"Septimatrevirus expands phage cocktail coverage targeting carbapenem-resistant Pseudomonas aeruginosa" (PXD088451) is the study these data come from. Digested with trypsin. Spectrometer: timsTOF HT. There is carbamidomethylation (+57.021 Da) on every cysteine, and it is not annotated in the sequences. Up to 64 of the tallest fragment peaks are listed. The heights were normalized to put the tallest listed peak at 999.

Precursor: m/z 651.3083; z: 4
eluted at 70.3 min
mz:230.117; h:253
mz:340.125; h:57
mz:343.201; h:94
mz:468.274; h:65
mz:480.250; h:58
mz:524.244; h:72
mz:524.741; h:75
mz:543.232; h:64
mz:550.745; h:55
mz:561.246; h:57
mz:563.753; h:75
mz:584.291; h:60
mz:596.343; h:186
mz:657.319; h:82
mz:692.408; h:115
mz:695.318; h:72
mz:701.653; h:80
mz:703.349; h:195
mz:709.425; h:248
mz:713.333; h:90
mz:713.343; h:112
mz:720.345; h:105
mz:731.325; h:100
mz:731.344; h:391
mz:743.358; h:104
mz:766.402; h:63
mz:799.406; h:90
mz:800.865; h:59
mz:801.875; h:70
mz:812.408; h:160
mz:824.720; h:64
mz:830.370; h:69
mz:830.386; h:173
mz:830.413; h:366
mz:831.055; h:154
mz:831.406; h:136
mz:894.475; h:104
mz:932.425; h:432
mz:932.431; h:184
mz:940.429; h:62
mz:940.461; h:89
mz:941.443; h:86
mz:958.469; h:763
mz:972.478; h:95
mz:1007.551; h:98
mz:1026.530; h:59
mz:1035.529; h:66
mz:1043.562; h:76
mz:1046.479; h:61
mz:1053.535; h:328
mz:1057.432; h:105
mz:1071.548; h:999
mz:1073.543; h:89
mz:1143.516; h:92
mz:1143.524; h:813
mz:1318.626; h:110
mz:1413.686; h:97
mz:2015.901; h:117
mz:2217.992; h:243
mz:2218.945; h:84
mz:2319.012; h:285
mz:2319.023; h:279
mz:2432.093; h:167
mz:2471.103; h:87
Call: LGLTN[Deamidated]SHFMDATGLPNPDHYSSAR
Probability: 55%
Also possible: LGLTNSHFMDATGLPNPDHYSSAR at M+1 [30%]
A deamidated peptide is hard to tell from a heavier isotope of the unmodified one.
Precursor neutral mass: 2601.204 Da
Ion assignments for the leading candidate: 340.125: int. N[Deamidated]SH, 343.201: int. ATGL, 550.745: b10-NH3 2+, 561.246: int. PNPDH, 563.753: y10-NH3 2+, 657.319: y12 2+, 701.653: y19 3+, 720.345: y6, 743.358: y14 2+, 800.865: y15 2+, 830.370: y23 3+, 932.425: y8, 1046.479: y9, 1143.516: y10, 2015.901: y18, 2217.992: y20, 2319.012: y21, 2432.093: y22, 2471.103: y23-H2O